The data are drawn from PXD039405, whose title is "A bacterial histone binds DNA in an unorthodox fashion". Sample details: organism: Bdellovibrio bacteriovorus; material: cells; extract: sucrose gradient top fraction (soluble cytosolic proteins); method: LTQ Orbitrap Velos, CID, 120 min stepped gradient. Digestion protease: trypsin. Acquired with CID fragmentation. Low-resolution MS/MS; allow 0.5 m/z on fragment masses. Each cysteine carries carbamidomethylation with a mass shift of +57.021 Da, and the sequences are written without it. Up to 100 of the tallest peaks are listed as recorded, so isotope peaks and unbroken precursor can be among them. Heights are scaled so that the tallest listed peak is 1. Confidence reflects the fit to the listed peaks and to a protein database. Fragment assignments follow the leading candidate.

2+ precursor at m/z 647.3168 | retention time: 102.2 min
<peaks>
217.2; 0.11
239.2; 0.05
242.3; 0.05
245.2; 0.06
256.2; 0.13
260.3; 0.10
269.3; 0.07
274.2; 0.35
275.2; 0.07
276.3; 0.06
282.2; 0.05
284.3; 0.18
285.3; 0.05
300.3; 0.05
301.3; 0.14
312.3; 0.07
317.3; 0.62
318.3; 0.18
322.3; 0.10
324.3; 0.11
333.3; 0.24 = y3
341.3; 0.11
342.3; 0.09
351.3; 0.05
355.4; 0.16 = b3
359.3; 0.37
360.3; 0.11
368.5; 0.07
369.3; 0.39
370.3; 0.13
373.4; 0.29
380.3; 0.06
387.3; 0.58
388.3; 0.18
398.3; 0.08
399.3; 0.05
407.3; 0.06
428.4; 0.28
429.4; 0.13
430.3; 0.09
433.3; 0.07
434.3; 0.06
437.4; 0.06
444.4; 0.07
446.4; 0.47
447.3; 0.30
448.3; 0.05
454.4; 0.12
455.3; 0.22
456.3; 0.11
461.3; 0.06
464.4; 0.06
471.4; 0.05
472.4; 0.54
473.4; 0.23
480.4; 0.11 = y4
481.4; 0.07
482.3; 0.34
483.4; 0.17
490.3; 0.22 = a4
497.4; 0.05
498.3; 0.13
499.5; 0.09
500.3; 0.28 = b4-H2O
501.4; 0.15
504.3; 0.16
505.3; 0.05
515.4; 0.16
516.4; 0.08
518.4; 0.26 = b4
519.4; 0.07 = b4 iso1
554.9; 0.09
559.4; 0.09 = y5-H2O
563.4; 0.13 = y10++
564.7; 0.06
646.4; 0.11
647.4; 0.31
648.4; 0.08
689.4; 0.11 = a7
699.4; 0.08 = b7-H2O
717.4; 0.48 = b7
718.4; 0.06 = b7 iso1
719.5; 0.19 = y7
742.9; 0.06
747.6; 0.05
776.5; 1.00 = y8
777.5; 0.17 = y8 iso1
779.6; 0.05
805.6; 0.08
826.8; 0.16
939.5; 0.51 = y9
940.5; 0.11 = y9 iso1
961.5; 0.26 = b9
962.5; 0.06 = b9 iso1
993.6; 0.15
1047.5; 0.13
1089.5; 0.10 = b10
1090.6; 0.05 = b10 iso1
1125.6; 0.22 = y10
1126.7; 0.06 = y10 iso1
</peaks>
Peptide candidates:
* APWYGAAPFKGE, probability 0.99
Error: +0.1 ppm | Bond coverage: 8 of 11 | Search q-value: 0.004 | Measured neutral mass: 1292.619 Da | Stretches of unproven order: A1-P2, G11-E12